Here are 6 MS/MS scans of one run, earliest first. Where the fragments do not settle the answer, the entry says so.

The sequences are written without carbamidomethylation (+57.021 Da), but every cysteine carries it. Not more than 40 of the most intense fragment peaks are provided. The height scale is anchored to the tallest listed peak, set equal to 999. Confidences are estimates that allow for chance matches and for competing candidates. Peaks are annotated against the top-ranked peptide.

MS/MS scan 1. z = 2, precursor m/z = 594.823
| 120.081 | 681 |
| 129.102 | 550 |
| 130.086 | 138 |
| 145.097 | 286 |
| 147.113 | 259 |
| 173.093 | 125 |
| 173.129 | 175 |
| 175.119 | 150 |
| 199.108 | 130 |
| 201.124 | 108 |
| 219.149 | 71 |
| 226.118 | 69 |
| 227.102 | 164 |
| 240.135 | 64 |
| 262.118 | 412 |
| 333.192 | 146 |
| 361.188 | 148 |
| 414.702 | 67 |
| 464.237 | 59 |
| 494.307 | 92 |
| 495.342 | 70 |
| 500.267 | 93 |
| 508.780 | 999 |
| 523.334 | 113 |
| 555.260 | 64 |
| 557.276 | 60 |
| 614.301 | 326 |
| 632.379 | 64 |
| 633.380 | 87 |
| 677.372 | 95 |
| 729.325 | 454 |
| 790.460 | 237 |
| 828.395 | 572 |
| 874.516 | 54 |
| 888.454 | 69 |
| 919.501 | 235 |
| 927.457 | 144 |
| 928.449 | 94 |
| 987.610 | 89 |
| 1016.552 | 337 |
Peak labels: 147.113 y1; 677.372 y5; 790.460 y6; 919.501 y7; 1016.552 y8; 508.780 y8²⁺; 173.093 b2; 129.102 y1-H2O; 130.086 y1-NH3; 500.267 y8-NH3²⁺; 145.097 a2
Possible peptides:
* TAPELNRPYK, very likely

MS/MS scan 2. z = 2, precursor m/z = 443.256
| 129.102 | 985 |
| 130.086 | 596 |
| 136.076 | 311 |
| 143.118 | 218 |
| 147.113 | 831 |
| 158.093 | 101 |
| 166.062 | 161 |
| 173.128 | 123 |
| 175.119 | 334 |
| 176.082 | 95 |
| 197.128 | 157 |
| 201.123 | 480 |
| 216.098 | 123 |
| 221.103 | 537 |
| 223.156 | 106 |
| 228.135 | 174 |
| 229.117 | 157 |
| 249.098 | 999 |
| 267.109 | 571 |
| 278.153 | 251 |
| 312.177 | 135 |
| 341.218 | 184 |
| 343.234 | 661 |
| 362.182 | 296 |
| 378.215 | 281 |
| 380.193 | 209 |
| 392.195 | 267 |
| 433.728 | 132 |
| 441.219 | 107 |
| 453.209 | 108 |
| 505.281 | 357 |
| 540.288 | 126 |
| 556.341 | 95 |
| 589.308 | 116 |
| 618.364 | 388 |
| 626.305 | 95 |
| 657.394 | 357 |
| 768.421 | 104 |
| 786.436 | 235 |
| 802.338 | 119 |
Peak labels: 147.113 y1; 343.234 y3; 556.341 y5; 657.394 y6; 786.436 y7; 229.117 b2; 129.102 y1-H2O; 130.086 y1-NH3; 768.421 y7-H2O; 201.123 a2
Possible peptides:
* VETNVPVK, very likely
Likely co-fragmented peptide: EHILNMK (2+), giving 267.109 b2; 278.153 y2; 380.193 b3; 392.195 y3; 505.281 y4; 618.364 y5

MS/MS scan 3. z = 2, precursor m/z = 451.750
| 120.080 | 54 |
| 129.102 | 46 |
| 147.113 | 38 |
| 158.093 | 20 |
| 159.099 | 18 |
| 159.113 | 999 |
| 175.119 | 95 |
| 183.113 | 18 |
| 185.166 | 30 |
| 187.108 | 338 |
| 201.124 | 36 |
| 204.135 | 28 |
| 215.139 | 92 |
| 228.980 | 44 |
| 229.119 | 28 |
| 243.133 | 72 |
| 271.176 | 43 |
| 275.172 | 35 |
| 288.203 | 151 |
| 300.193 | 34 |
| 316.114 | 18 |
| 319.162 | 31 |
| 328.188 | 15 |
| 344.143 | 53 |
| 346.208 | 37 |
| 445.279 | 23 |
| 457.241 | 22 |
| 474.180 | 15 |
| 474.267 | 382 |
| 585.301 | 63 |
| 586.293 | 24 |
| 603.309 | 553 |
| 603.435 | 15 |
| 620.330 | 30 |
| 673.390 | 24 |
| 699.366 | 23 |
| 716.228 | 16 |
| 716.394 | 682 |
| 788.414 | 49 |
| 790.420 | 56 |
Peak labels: 175.119 y1; 288.203 y2; 474.267 y4; 603.309 y5; 716.394 y6; 187.108 b2; 300.193 b3; 158.093 y1-NH3; 271.176 y2-NH3; 457.241 y4-NH3; 585.301 y5-H2O; 699.366 y6-NH3; 159.113 a2; 215.139 internal IE-CO; 243.133 internal IE; 316.114 internal EGE
Possible peptides:
* SVIEGELR, very likely
Likely co-fragmented peptide: IDDIVAAGK (2+), giving 147.113 y1; 204.135 y2; 229.119 b2; 275.172 y3; 344.143 b3; 346.208 y4; 445.279 y5; 673.390 y7; 788.414 y8

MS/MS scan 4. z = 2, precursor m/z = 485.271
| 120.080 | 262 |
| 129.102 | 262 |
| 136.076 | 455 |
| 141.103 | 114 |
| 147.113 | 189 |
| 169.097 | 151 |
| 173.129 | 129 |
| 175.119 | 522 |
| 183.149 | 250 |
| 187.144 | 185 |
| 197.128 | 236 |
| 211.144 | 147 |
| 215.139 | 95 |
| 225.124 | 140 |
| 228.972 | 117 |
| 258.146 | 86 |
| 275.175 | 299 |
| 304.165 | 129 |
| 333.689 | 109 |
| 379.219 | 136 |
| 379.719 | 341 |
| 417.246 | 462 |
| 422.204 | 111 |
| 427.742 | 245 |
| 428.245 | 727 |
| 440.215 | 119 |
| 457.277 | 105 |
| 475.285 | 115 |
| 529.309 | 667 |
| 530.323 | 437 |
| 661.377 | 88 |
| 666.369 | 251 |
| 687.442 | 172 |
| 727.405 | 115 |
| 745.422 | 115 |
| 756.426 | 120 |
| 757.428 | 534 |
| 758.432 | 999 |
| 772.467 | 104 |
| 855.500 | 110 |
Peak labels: none made
Possible peptides: unknown

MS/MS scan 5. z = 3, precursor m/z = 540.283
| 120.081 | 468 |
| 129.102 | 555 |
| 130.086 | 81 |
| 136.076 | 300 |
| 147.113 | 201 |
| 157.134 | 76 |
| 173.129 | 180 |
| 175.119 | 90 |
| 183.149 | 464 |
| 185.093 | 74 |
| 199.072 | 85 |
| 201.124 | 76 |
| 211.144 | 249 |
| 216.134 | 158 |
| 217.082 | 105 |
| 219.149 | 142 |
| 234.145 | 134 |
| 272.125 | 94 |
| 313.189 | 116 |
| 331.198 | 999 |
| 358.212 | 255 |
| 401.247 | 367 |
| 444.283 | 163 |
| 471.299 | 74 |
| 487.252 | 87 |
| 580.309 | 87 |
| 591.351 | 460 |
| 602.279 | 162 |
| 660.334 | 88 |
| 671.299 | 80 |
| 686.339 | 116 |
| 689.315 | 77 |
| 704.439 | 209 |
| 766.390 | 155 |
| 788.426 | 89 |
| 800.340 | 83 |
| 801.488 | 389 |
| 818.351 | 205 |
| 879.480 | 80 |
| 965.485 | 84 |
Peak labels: none made
Possible peptides: unassigned

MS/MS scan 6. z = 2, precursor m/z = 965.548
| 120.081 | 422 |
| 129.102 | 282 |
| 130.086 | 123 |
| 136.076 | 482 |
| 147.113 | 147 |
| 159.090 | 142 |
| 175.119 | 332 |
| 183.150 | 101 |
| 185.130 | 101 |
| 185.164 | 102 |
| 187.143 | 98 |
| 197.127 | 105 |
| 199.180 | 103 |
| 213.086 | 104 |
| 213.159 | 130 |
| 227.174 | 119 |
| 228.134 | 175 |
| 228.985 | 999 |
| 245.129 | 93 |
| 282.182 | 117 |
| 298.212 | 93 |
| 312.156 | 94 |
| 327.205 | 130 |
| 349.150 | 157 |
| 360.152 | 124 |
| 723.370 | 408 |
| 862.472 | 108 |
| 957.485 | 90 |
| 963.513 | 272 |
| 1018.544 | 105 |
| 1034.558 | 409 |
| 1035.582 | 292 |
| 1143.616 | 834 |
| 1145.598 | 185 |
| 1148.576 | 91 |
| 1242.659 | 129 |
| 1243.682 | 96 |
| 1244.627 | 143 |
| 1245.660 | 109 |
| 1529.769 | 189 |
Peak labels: none made
Possible peptides: unassigned

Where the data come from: Sample details: organism: Metallosphaera javensis; material: whole cells; treatment: none (host monoculture). Proteins were digested with trypsin. Fragmentation: HCD; instrument: Orbitrap Exploris 480.